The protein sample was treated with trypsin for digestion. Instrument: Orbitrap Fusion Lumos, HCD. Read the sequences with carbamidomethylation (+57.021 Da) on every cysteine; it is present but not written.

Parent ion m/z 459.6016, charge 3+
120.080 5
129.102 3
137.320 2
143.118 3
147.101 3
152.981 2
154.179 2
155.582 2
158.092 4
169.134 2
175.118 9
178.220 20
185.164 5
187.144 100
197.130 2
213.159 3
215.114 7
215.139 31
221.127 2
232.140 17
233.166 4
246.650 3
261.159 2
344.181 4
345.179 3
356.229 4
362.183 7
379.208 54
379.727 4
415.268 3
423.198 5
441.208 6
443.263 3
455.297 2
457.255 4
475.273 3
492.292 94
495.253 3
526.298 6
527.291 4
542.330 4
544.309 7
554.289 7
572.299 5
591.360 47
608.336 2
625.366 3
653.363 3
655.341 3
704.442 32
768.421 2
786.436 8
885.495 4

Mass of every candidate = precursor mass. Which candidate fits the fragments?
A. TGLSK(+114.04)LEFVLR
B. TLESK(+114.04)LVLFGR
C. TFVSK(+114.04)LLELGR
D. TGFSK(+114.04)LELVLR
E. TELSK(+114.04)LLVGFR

Answer: B
A count of matched b and y ions gives 1 for A, 11 for B, 2 for C, 1 for D and 6 for E.

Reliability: very strong, 99%
Labelled peaks: [(175.118, "y1"), (232.140, "y2"), (379.208, "y3"), (492.292, "y4"), (246.650, "y4²⁺"), (591.360, "y5"), (704.442, "y6"), (215.139, "b2"), (344.181, "b3"), (786.436, "b6"), (885.495, "b7"), (158.092, "y1-NH3"), (215.114, "y2-NH3"), (362.183, "y3-NH3"), (197.130, "b2-H2O"), (655.341, "b5-H2O"), (768.421, "b6-H2O"), (187.144, "a2"), (185.164, "int. LV-CO"), (213.159, "int. LV"), (233.166, "int. LF-CO"), (261.159, "int. LF"), (356.229, "int. K(+114.04)L"), (443.263, "int. SK(+114.04)L"), (455.297, "int. K(+114.04)LV"), (542.330, "int. SK(+114.04)LV"), (572.299, "int. LESK(+114.04)"), (120.080, "Imm-F")]